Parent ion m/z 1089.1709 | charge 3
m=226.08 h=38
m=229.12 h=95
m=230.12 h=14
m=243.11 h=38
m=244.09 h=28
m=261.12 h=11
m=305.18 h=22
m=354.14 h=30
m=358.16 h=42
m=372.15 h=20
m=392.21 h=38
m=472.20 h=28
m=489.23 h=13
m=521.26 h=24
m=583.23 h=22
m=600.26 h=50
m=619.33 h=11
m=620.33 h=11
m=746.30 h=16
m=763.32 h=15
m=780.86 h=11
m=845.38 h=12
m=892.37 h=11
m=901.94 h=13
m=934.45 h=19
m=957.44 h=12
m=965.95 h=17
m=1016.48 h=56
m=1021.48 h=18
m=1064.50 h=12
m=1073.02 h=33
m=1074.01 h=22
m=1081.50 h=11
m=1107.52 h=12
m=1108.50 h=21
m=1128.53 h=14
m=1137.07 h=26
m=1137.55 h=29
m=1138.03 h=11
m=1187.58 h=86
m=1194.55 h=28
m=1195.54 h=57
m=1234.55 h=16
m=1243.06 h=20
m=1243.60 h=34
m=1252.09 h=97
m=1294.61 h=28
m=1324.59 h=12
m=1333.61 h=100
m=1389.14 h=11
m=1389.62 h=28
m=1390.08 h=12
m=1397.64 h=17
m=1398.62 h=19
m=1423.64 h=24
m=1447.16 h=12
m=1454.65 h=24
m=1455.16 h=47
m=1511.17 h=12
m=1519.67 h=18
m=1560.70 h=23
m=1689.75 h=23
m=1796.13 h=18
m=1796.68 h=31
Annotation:
| m/z | ion |
|---|---|
| 226.08 | internal-EN-H2O |
| 229.12 | b2 |
| 243.11 | internal-NQ |
| 244.09 | internal-EN |
| 305.18 | y3 |
| 354.14 | internal-ENQ-H2O |
| 358.16 | b3 |
| 372.15 | internal-ENQ |
| 392.21 | y4 |
| 472.20 | b4 |
| 521.26 | y5 |
| 583.23 | b5-NH3 |
| 600.26 | b5 |
| 620.33 | y6 |
| 746.30 | b6-NH3 |
| 763.32 | b6 |
| 780.86 | y15 2+ |
| 845.38 | y16 2+ |
| 892.37 | b7 |
| 901.94 | y17 2+ |
| 934.45 | y9 |
| 957.44 | y18-NH3 2+ |
| 965.95 | y18 2+ |
| 1016.48 | y19 2+ |
| 1021.48 | y10 |
| 1064.50 | y20-NH3 2+ |
| 1073.02 | y20 2+ |
| 1108.50 | y11 |
| 1128.53 | y21-NH3 2+ |
| 1137.07 | y21 2+ |
| 1187.58 | y22 2+ |
| 1195.54 | y12 |
| 1234.55 | b10 |
| 1243.06 | y23-H2O 2+ |
| 1243.60 | y23-NH3 2+ |
| 1252.09 | y23 2+ |
| 1294.61 | y13 |
| 1324.59 | y24-H2O 2+ |
| 1333.61 | y24 2+ |
| 1389.14 | y25-NH3 2+ |
| 1397.64 | y25 2+ |
| 1423.64 | y14 |
| 1454.65 | y26 2+ |
| 1455.16 | y26 2+ M+1 |
| 1560.70 | y15 |
| 1689.75 | y16 |
Rank 1: DIENQYETQITQIEHEVSSSGQEVQ[+0.9840]SSAK
Chance of being right: 0.98
Modified residues: deamidation on Q25 | Error: +0.1 ppm | Share of listed intensity explained: 82% | From protein: Keratin, type I cytoskeletal 9 (KRT9, P35527) | Position in protein: 340-368 | Species: Homo sapiens

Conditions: The sample was sourced from Homo sapiens. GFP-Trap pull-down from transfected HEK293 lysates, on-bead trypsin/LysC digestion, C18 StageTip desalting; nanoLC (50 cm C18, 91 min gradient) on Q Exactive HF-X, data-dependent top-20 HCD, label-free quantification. The sample: strain: HEK293; material: cell lysate; extract: GFP-Trap affinity pull-down. For digestion, trypsin was used. The spectra come from Q Exactive HF-X, and fragmentation was by HCD.